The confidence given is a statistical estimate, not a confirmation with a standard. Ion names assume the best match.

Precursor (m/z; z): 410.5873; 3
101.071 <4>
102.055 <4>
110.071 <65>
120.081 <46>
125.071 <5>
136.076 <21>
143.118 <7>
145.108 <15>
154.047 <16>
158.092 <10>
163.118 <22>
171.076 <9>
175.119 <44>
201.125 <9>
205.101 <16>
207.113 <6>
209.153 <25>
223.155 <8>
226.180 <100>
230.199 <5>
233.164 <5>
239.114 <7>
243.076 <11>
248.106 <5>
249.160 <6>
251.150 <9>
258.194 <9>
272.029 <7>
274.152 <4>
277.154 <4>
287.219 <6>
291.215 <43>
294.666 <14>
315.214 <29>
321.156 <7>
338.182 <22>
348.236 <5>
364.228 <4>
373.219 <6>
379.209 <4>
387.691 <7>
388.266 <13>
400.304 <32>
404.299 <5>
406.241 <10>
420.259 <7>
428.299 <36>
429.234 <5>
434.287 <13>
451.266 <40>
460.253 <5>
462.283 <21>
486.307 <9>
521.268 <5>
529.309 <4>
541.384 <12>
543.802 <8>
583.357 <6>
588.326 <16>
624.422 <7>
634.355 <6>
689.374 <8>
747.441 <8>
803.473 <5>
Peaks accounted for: [(175.119, "y1 +R"), (338.182, "y2 +Y"), (451.266, "y3 +L"), (588.326, "y4 +H"), (294.666, "y4(2+)"), (689.374, "y5 +T"), (258.194, "b1 +(+144.10)-L"), (315.214, "b2 +G"), (428.299, "b3 +I"), (541.384, "b4 +L"), (158.092, "y1-NH3"), (321.156, "y2-NH3"), (624.422, "b5-H2O"), (230.199, "a1"), (287.219, "a2"), (400.304, "a3"), (223.155, "int(HL-CO)"), (239.114, "int(TH)"), (249.160, "int(LY-CO)"), (251.150, "int(HL)"), (277.154, "int(LY)"), (110.071, "imm. H"), (136.076, "imm. Y"), (145.108, "intact tag")]
Putative peptide: (+144.10)-LGILTHLYR [very high, 99%]
Formula: C55[13C]3H96N15[15N]O13
Bonds covered: 8 of 8
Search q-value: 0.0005
Protein match: N-acetyl-D-glucosamine kinase (Nagk, Q9QZ08)
Species: Mus musculus
Neutral mass: 1228.740 Da
Stretches of unproven order: none

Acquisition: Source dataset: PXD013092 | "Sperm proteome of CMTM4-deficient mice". The material is from Mus musculus. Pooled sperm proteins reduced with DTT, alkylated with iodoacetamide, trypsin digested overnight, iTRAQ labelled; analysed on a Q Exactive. Recorded for this sample: material: sperm; itraq mix: Cmtm4 knockout and wild type. Protease used: trypsin. Data were collected on Q Exactive.